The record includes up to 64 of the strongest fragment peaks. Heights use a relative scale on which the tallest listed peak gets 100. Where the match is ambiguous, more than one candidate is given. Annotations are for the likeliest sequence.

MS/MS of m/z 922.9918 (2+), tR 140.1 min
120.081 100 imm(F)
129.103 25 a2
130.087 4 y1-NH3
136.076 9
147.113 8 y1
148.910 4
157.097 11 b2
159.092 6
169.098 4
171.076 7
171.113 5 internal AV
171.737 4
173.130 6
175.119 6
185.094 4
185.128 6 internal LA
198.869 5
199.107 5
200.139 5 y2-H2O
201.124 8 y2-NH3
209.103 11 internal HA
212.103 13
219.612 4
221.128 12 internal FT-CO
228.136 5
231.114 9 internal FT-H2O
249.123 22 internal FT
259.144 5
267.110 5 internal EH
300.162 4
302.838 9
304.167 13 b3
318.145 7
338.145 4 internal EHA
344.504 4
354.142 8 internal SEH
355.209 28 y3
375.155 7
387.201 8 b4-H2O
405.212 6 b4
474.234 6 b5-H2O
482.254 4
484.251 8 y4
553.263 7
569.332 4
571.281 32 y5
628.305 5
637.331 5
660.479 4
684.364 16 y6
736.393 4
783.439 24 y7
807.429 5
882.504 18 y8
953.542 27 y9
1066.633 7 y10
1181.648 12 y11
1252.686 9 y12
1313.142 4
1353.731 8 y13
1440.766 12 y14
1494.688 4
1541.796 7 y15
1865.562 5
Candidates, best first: {"GVFTSTADLAVVISEHAK": 0.99}
Mods: none
Calculated monoisotopic mass: 1843.9680 Da
Precursor mass error: +0.6 ppm
Matched intensity: 74%
Backbone bonds with an ion: 15 of 17
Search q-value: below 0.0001
Protein: Exported protein (PMI1297, B4EVY8)
Position in protein: 67-84
Neutral mass: 1843.969 Da
Order taken from the database: G1-V2, H16-A17

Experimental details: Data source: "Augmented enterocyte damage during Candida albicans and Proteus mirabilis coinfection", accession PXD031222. Species listed for the study: Candida albicans and Proteus mirabilis HI4320. Conditions of this sample: strain: HI4320; medium: KBM cell culture medium; treatment: none (unconditioned medium); time: 5 h. The sample was digested using trypsin. Acquisition instrument: Q Exactive HF.